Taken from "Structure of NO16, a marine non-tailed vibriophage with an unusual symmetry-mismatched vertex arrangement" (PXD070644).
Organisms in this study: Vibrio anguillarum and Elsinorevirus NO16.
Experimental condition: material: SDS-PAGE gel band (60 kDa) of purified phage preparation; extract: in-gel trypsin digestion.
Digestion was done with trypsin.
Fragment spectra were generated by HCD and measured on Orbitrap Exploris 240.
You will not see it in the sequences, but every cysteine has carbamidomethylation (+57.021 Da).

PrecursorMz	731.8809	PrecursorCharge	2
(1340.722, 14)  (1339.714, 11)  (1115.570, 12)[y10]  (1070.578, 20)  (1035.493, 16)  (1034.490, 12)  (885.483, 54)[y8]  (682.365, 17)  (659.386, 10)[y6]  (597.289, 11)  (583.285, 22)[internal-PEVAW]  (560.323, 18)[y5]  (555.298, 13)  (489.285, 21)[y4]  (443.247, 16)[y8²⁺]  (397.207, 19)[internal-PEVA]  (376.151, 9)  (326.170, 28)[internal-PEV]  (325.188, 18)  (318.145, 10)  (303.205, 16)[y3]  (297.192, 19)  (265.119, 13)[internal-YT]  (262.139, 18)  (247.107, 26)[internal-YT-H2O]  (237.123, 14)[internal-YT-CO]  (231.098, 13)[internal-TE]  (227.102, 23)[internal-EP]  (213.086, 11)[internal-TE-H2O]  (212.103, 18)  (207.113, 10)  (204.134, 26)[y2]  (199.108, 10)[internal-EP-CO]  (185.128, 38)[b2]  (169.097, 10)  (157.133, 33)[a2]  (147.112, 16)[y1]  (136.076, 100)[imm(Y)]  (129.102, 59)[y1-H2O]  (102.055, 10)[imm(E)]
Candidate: IAYTEPEVAWVGK 0.99
Calculated monoisotopic mass: 1461.7504 Da
Explained intensity: 73%
Bonds covered: 9 of 12
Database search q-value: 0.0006
Observed mass: 1461.747 Da